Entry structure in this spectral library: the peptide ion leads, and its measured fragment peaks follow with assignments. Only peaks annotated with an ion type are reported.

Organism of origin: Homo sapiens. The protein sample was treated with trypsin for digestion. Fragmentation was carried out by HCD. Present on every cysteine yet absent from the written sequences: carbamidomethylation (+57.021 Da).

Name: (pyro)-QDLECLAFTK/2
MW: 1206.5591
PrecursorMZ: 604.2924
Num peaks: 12
248.160 42 y2
312.156 19 a3
340.151 29 b3
345.161 6 CLA internal
395.230 45 y3
466.267 41 y4
469.194 24 b4
579.352 38 y5
629.224 16 b5
739.380 100 y6
850.415 24 y7-18
868.426 36 y7
Assignment confidence: 99%